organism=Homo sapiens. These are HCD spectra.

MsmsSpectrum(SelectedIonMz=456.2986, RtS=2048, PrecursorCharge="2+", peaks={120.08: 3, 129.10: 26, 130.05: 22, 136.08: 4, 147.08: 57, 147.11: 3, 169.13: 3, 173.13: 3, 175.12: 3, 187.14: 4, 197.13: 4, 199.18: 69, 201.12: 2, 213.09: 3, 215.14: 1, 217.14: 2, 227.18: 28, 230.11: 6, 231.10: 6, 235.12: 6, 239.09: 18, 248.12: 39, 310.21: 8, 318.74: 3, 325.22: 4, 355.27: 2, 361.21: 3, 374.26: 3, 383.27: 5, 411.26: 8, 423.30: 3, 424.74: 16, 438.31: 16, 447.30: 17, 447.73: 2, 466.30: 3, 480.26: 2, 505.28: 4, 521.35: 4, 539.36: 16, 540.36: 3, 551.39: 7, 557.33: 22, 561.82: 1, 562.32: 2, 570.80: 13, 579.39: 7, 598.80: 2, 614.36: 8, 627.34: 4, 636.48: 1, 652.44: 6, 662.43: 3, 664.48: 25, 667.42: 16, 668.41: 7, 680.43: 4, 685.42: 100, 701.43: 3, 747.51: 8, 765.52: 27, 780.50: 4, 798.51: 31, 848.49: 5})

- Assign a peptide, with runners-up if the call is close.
  IIKPVLTQ
Match confidence: 0.99

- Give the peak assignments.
  147.08 y1
248.12 y2
361.21 y3
557.33 y5
685.42 y6
798.51 y7
227.18 b2
355.27 b3
551.39 b5
664.48 b6
765.52 b7
383.27 b7²⁺
130.05 y1-NH3
230.11 y2-H2O
231.10 y2-NH3
667.42 y6-H2O
780.50 y7-H2O
747.51 b7-H2O
374.26 b7-H2O²⁺
199.18 a2
636.48 a6
447.30 parent-H2O²⁺
169.13 PV-CO internal
187.14 LT-CO internal
197.13 PV internal
215.14 LT internal
310.21 PVL internal
325.22 KPV internal
411.26 PVLT internal
438.31 IKPV internal